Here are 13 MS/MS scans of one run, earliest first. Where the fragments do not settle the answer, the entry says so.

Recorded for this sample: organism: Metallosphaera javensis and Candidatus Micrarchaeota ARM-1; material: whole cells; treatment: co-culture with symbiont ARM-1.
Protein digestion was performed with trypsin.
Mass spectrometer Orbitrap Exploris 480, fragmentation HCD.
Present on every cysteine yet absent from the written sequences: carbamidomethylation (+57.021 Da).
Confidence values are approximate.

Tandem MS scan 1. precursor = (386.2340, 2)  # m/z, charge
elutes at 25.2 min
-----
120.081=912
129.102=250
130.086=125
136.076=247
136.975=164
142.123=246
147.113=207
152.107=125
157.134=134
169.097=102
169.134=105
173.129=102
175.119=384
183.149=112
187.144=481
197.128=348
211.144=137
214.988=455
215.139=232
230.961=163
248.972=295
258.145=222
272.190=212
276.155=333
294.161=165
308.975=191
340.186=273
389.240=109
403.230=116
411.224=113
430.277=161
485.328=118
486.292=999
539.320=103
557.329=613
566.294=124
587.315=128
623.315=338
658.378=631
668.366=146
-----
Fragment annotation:
y1 +K: 147.11
y2 +E: 276.16
y3 +L: 389.24
y4 +P: 486.29
y5 +A: 557.33
y6 +T: 658.38
b2 +LT: 215.14
y1-H2O: 129.10
y1-NH3: 130.09
y2-H2O: 258.15
y5-H2O: 539.32
b2-H2O: 197.13
a2: 187.14
internal AP: 169.10
internal PL-CO: 183.15
internal PL: 211.14
internal PLE: 340.19
internal APLE: 411.22
Putative peptide: LTAPLEK - high, 98%

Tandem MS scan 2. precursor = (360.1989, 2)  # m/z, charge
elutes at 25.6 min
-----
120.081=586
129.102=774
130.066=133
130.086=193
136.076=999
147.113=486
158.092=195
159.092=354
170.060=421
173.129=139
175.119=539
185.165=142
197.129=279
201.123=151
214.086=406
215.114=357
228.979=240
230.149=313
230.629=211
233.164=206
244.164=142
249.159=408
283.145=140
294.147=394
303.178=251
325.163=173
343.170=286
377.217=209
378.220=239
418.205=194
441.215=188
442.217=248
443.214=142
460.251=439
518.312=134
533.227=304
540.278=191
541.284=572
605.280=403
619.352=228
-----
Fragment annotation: -
Putative peptide: unidentified

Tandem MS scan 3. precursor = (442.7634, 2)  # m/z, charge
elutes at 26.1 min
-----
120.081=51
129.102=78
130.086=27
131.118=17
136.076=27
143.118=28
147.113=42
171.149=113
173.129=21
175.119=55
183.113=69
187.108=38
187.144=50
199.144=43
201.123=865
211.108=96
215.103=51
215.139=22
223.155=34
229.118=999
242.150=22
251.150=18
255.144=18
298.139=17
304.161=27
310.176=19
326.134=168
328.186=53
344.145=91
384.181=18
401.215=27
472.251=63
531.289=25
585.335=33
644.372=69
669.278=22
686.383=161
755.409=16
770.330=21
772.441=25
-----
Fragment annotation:
y1 +R: 175.12
y2 +E: 304.16
y3 +P: 401.22
y4 +A: 472.25
y5 +I: 585.34
y6 +T: 686.38
b2 +VV: 199.14
a2: 171.15
Putative peptide: VVTIAPER - fairly high, 90%

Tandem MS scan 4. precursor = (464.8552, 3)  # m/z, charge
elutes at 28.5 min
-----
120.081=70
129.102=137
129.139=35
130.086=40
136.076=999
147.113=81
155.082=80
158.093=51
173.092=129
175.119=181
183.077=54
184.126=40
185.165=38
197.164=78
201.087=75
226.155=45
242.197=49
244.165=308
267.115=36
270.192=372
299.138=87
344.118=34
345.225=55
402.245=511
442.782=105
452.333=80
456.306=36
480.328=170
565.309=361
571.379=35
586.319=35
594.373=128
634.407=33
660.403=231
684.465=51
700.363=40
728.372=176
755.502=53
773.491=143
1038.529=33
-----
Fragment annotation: -
Putative peptide: not identified

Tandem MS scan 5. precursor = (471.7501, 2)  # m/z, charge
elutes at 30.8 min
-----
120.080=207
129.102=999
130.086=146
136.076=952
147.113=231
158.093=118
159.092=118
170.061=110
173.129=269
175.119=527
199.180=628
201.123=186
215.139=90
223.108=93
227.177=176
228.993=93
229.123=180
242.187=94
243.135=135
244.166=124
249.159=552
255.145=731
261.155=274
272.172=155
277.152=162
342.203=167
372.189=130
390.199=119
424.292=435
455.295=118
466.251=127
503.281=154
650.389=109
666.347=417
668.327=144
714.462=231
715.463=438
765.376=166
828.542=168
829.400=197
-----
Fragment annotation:
y1 +K: 147.11
y2 +N: 261.16
y3 +E: 390.20
y4 +L: 503.28
y5 +Y: 666.35
y6 +Y: 829.40
b2 +IY: 277.15
y1-H2O: 129.10
y1-NH3: 130.09
y3-H2O: 372.19
y4-H2O^2: 243.14
a2: 249.16
Y immonium: 136.08
Putative peptide: IYYLENK - high, 98%

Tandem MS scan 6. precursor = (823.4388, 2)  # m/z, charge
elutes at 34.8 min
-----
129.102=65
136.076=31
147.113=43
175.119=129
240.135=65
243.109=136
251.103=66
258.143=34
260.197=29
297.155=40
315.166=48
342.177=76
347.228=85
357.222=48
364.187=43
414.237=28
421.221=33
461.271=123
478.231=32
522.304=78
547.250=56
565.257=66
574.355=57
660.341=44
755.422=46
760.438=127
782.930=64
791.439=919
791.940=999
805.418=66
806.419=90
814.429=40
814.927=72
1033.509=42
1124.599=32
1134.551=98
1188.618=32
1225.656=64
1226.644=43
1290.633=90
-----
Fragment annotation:
y1 +R: 175.12
y3 +M[Oxidation]V: 421.22
b2 +NQ: 243.11
b3 +V: 342.18
b11: 1225.66
y3-CH4SO: 357.22
parent-CH4SO^2: 791.44
parent-H2O^2: 814.43
parent-NH3^2: 814.93
parent-CH4SO^2+i: 791.94
Putative peptide: NQVVGIITERDM[Oxidation]VR - low, 60%

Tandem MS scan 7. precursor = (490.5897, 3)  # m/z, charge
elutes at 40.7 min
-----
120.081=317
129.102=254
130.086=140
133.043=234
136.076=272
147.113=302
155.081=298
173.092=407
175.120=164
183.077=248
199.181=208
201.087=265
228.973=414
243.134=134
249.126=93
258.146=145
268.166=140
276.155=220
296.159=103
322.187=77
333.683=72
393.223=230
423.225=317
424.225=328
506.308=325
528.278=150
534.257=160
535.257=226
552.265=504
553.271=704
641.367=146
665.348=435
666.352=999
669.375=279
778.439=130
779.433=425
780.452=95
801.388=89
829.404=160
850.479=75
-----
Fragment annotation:
y1 +R: 175.12
y2 +F: 322.19
y3 +A: 393.22
y4 +I: 506.31
y5 +Y: 669.38
y6 +C: 829.40
b6: 528.28
b7 +L: 641.37
b8 +C: 801.39
internal PGL: 268.17
F immonium: 120.08
C(cam) immonium: 133.04
Y immonium: 136.08
Putative peptide: KASSPGLCYIAFR - high, 98%

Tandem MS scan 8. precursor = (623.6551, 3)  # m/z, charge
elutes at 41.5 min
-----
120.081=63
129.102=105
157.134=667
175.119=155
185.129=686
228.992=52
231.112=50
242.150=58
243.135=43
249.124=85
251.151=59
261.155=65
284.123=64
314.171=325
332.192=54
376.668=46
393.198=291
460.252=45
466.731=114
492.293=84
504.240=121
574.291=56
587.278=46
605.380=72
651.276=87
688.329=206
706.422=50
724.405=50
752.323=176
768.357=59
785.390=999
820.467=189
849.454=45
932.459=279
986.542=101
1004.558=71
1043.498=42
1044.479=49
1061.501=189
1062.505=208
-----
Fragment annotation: -
Putative peptide: unknown

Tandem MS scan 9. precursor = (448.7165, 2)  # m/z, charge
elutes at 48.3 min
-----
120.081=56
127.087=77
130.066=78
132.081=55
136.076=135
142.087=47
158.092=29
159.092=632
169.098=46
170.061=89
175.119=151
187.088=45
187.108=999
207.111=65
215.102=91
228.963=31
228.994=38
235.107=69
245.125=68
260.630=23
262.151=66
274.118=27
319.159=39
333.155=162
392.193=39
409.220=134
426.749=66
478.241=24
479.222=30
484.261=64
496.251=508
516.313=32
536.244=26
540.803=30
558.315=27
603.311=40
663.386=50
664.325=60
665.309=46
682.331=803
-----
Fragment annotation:
y1 +R: 175.12
y2 +S: 262.15
y3 +F: 409.22
y4 +S: 496.25
y5 +W: 682.33
b2 +DV: 215.10
y1-NH3: 158.09
y2-NH3: 245.13
y3-NH3: 392.19
y4-H2O: 478.24
y4-NH3: 479.22
y5-H2O: 664.33
y5-NH3: 665.31
y5-NH3^2: 333.16
a2: 187.11
internal SF-CO: 207.11
internal SF: 235.11
internal WS: 274.12
F immonium: 120.08
W immonium: 159.09
Putative peptide: DVWSFSR - fairly high, 85%

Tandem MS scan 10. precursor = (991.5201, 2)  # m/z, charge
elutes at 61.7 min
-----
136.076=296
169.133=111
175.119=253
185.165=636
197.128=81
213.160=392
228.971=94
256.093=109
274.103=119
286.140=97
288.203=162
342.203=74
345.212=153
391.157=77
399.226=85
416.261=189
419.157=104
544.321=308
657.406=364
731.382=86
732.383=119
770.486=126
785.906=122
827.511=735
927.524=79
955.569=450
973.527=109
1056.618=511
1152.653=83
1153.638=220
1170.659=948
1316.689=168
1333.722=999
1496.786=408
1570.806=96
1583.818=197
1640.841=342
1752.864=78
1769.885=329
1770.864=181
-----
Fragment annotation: -
Putative peptide: no peptide assigned

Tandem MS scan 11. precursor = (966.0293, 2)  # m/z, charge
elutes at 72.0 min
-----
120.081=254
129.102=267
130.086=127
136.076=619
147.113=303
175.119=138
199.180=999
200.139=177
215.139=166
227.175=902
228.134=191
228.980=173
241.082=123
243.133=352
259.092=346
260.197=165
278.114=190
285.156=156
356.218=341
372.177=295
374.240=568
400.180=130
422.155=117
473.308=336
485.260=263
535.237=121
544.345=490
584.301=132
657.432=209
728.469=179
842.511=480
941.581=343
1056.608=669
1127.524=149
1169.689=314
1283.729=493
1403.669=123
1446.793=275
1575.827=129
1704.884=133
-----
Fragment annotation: -
Putative peptide: no confident match

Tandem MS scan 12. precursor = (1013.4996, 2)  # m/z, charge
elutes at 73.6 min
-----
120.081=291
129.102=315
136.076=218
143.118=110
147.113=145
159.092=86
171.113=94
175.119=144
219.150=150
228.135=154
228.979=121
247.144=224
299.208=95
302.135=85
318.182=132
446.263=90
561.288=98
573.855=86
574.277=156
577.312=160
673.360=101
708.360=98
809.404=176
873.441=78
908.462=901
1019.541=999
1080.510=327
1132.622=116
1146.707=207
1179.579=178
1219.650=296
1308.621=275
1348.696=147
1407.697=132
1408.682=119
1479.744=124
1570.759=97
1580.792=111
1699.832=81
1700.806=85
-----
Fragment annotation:
y1 +K: 147.11
y5: 577.31
y8 +PFS: 908.46
y10 +GD: 1080.51
y11 +V: 1179.58
y12 +E: 1308.62
y13 +V: 1407.70
y14 +Y: 1570.76
b2 +GL: 171.11
b3 +G: 228.14
y1-H2O: 129.10
a2: 143.12
F immonium: 120.08
Y immonium: 136.08
Putative peptide: GLGVEYVEVGDPFSPDFAK - fairly high, 90%

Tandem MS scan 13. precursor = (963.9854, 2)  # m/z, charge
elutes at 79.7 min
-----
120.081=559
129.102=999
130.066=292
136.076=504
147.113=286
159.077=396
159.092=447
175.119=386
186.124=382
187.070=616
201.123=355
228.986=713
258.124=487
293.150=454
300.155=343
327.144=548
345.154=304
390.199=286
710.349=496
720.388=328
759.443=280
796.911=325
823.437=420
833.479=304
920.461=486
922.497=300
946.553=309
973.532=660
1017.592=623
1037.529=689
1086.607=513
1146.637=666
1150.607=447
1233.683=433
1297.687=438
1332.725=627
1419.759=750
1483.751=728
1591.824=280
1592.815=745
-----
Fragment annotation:
y1 +R: 175.12
y6: 710.35
b2 +AW: 258.12
b3 +S: 345.15
b3-H2O: 327.14
F immonium: 120.08
W immonium: 159.09
Putative peptide: AWSIGEFIDVVSSITM[Oxidation]R - low, 55%